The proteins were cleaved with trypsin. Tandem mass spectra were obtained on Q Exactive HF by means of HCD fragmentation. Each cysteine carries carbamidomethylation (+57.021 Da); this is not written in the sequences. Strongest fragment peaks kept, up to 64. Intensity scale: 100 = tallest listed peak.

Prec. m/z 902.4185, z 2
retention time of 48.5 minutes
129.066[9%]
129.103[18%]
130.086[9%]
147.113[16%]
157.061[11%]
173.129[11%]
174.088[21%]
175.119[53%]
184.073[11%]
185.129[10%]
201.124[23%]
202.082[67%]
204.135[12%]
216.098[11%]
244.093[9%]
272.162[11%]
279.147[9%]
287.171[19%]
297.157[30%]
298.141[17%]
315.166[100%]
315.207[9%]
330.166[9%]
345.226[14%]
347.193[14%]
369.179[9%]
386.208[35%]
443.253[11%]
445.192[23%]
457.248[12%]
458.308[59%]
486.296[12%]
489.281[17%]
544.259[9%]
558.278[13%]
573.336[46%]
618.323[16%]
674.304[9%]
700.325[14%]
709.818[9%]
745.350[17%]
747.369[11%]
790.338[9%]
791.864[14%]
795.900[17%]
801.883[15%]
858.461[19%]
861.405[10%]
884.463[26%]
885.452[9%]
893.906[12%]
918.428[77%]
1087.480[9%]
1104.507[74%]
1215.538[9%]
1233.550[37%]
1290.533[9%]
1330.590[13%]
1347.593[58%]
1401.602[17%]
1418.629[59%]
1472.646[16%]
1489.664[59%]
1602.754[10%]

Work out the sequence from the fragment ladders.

A neutral mass of 1802.822 Da follows from the precursor at m/z 902.4185 with charge 2+.

Beginning at water plus a proton (19.018), read the y ions from the C-terminus:
y1 147.113: +128.095 = K
y2 204.135: +57.022 = G
y4 489.281: +285.146 = a gap that could be E + R, or V + W
y5 618.323: +129.042 = E
y6 747.369: +129.046 = E
y7 861.405: +114.036 = N
y8 918.428: +57.023 = G
y9 1104.507: +186.079 = W
y10 1233.550: +129.043 = E
y11 1347.593: +114.043 = N
y12 1418.629: +71.036 = A
y13 1489.664: +71.035 = A
y14 1602.754: +113.090 = L/I
Intact peptide (MH+) less the final y ion: 201.08 = a gap that could be N + S

Here is the b series, read from the N-terminus and starting from a proton (1.007):
b2 202.082: +201.075 = a gap that could be N + S
b3 315.166: +113.084 = L/I
b4 386.208: +71.042 = A
b5 457.248: +71.040 = A
b7 700.325: +243.077 = a gap that could be D + Q, or E + N

Result: {201.075}LAANEWGNEE{285.146}GK, incomplete where a mass is shown. Read L as L or I.

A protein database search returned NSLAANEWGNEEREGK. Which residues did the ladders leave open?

NS weighs 201.075, for the gap of 201.075.
RE weighs 285.144, for the gap of 285.146.
Whole peptide: calculated 1802.818 Da, measured 1802.822.

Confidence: secure, 99%
Ions assigned: 147.113 [y1] | 204.135 [y2] | 489.281 [y4] | 618.323 [y5] | 747.369 [y6] | 861.405 [y7] | 918.428 [y8] | 1104.507 [y9] | 1233.550 [y10] | 1347.593 [y11] | 674.304 [y11++] | 1418.629 [y12] | 709.818 [y12++] | 1489.664 [y13] | 1602.754 [y14] | 801.883 [y14++] | 202.082 [b2] | 315.166 [b3] | 386.208 [b4] | 457.248 [b5] | 700.325 [b7] | 129.103 [y1-H2O] | 130.086 [y1-NH3] | 1087.480 [y9-NH3] | 1215.538 [y10-H2O] | 1401.602 [y12-NH3] | 1472.646 [y13-NH3] | 184.073 [b2-H2O] | 297.157 [b3-H2O] | 298.141 [b3-NH3] | 369.179 [b4-NH3] | 174.088 [a2] | 287.171 [a3] | 893.906 [parent-NH3++] | 173.129 [SL-CO internal] | 185.129 [LA internal] | 201.124 [SL internal] | 216.098 [NE-CO internal] | 244.093 [NE internal] | 272.162 [SLA internal]